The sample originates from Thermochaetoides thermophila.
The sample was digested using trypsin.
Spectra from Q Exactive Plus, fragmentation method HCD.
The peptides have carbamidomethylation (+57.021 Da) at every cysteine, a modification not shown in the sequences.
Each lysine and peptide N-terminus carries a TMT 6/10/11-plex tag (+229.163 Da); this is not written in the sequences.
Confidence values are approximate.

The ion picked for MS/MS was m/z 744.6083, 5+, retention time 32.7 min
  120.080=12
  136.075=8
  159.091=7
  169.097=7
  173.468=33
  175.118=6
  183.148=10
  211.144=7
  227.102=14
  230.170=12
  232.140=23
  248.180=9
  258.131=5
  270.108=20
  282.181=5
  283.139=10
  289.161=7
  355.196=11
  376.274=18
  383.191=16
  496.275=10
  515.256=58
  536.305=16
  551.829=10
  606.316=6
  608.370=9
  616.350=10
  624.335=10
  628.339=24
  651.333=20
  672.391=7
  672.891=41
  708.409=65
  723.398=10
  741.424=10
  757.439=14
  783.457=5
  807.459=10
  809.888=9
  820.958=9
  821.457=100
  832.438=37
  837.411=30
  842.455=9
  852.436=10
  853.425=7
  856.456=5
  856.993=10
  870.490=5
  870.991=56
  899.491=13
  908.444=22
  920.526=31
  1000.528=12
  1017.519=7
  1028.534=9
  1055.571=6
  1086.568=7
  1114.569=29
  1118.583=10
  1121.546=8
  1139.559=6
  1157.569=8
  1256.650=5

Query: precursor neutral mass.
3718.005 Da; that is (m/z − 1.00728) times 5.

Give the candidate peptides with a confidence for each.
- DGTLKEIEAPEVVPGDILQVEEGTIIPADGR: 0.99

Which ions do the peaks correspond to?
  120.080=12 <?>
  136.075=8 <?>
  159.091=7 <?>
  169.097=7 <internal AP>
  173.468=33 <?>
  175.118=6 <y1>
  183.148=10 <internal IP-CO>
  211.144=7 <internal IP>
  227.102=14 <internal PE>
  230.170=12 <whole tag>
  232.140=23 <y2>
  248.180=9 <?>
  258.131=5 <y5²⁺>
  270.108=20 <internal PGD>
  282.181=5 <internal IPA>
  283.139=10 <?>
  289.161=7 <?>
  355.196=11 <?>
  376.274=18 <?>
  383.191=16 <internal PGDI>
  496.275=10 <internal PGDIL>
  515.256=58 <y5>
  536.305=16 <?>
  551.829=10 <b6²⁺>
  606.316=6 <?>
  608.370=9 <b7²⁺>
  616.350=10 <b4>
  624.335=10 <internal PGDILQ>
  628.339=24 <y6>
  651.333=20 <?>
  672.391=7 <?>
  672.891=41 <b8²⁺>
  708.409=65 <b9²⁺>
  723.398=10 <?>
  741.424=10 <y7>
  757.439=14 <?>
  783.457=5 <?>
  807.459=10 <?>
  809.888=9 <?>
  820.958=9 <?>
  821.457=100 <b11²⁺>
  832.438=37 <?>
  837.411=30 <?>
  842.455=9 <?>
  852.436=10 <?>
  853.425=7 <?>
  856.456=5 <?>
  856.993=10 <?>
  870.490=5 <?>
  870.991=56 <b12²⁺>
  899.491=13 <y9>
  908.444=22 <?>
  920.526=31 <b13²⁺>
  1000.528=12 <?>
  1017.519=7 <?>
  1028.534=9 <y10>
  1055.571=6 <?>
  1086.568=7 <?>
  1114.569=29 <?>
  1118.583=10 <?>
  1121.546=8 <?>
  1139.559=6 <y11-H2O>
  1157.569=8 <y11>
  1256.650=5 <y12>

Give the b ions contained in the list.
b4, b6, b7, b8, b9, b11, b12 and b13.